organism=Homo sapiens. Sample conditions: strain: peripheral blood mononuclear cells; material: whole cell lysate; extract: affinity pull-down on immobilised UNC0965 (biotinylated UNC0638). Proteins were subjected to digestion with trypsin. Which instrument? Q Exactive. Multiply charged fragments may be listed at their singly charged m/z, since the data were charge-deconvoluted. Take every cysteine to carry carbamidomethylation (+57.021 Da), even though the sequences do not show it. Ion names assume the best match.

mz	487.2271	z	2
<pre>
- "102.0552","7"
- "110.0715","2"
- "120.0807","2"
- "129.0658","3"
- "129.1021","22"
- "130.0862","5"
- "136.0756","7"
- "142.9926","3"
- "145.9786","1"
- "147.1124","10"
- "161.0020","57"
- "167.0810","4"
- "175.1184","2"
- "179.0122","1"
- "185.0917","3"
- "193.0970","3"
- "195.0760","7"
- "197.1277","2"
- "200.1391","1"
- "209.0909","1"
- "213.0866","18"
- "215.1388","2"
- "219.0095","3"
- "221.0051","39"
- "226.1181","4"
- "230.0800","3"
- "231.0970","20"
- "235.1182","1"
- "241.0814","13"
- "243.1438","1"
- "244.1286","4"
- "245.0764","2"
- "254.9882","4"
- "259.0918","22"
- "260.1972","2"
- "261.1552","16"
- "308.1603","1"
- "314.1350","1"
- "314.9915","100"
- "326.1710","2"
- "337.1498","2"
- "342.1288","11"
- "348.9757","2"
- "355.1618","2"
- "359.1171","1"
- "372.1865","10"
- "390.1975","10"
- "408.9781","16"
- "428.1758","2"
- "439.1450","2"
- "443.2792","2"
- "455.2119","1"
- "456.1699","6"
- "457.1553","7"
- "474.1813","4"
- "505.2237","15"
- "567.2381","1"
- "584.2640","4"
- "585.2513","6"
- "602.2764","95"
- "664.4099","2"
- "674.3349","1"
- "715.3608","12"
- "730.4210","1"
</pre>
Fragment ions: y1 +K 147.1124; y2 +N 261.1552; y3 +E 390.1975; y4 +D 505.2237; y5 +P 602.2764; y6 +L 715.3608; b2 +EE 259.0918; y1-H2O 129.1021; y1-NH3 130.0862; y2-H2O 243.1438; y2-NH3 244.1286; y3-H2O 372.1865; y5-NH3 585.2513; b2-H2O 241.0814; a1 102.0552; a2 231.0970; int PD-CO 185.0917; int PD 213.0866; int DE 245.0764; int LPD 326.1710; int PDE 342.1288; int DEN 359.1171; int ELPD 455.2119; int PDEN 456.1699
Top candidate: EELPDENK - 99%
Mods: none; Elemental formula: C40H64N10O18; Calculated monoisotopic mass: 972.4400 Da; Intensity explained: 51%; Backbone bonds with an ion: 6 of 7; Protein match: Caveolae-associated protein 2 (CAVIN2, O95810); Taxon: Homo sapiens